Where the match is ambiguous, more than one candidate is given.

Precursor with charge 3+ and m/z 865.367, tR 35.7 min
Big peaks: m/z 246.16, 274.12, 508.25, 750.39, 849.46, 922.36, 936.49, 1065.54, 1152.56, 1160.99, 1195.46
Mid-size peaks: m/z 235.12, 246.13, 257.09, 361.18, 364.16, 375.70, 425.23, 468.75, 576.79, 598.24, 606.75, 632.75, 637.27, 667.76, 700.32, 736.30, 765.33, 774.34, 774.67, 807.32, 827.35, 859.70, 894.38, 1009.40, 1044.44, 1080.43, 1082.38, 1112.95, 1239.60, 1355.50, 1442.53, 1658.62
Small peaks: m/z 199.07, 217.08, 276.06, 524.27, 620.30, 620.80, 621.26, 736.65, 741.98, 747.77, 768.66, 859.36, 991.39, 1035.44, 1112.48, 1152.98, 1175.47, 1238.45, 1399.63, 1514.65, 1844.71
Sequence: LC(cam)PHEQEDADC(cam)SSESVK(gg)FDAR
Assignment confidence: 99%
Could also be: none close
Modifications: carbamidomethylation on C2, carbamidomethylation on C11 and a diglycine remnant of ubiquitin on K17
Share of listed intensity explained: 81%
Cleavages seen: 17 of 20
Protein: Macrophage scavenger receptor types I and II (Msr1, P30204)
Order not fixed by the main ion series: L1-C2, H4-E5, A20-R21
Fragment annotation: y2 (246.16) | y3 (361.18) | y4 (508.25) | y5 (750.39) | y5(2+) (375.70) | y6 (849.46) | y6(2+) (425.23) | y7 (936.49) | y7(2+) (468.75) | y8 (1065.54) | y9 (1152.56) | y9(2+) (576.79) | y10 (1239.60) | y10(2+) (620.30) | y11 (1399.63) | y11(2+) (700.32) | y12 (1514.65) | y18(3+) (741.98) | y19(2+) (1160.99) | b2 (274.12) | b5 (637.27) | b6 (765.33) | b7 (894.38) | b8 (1009.40) | b9 (1080.43) | b10 (1195.46) | b10(2+) (598.24) | b11 (1355.50) | b12 (1442.53) | b14 (1658.62) | b16 (1844.71) | y8-18(2+) (524.27) | b8-18 (991.39) | a2 (246.13) | precursor-18(3+) (859.36) | precursor-17(3+) (859.70) | internal SE-18 (199.07) | internal SE (217.08) | internal PH (235.12) | internal DC(cam) (276.06) | internal PHE (364.16) | internal PHEQE (621.26) | y10(2+) 13C (620.80)

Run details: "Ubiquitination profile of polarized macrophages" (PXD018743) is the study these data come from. Origin (species): Mus musculus. The proteins were cleaved with trypsin. Run on Q Exactive, fragmented with HCD.